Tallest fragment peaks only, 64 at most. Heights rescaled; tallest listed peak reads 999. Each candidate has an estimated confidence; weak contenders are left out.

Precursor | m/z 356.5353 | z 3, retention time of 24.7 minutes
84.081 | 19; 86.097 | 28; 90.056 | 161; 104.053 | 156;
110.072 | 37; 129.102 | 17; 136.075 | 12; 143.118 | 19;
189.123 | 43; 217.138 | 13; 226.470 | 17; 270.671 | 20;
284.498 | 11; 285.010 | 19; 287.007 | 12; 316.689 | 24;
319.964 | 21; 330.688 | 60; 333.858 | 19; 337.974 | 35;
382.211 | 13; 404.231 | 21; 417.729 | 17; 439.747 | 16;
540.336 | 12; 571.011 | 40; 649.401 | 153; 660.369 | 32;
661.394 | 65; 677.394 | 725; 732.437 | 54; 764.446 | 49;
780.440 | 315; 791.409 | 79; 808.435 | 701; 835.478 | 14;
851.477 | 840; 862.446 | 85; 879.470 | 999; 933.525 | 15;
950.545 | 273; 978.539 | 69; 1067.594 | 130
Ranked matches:
1. RLRNHMAVA, probability 99%
Calculated mass: 1066.5818 Da
Mass error: +2.1 ppm
Cleavages seen: 5 of 8
Measured neutral mass: 1066.584 Da
Residues the ladder does not order: R1-N4
What each peak is:
86.097 → imm. L/I
90.056 → y1
104.053 → imm. M
110.072 → imm. H
189.123 → y2
270.671 → b4^2
330.688 → b5-17^2
540.336 → b4
649.401 → a5
660.369 → b5-17
677.394 → b5
780.440 → a6
791.409 → b6-17
808.435 → b6
851.477 → a7
862.446 → b7-17
879.470 → b7
950.545 → a8
978.539 → b8
1067.594 → parent

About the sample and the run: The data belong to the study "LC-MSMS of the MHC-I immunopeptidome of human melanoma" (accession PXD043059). The sample was prepared from Homo sapiens. No protease was used to prepare these peptides. Instrument used: orbitrap.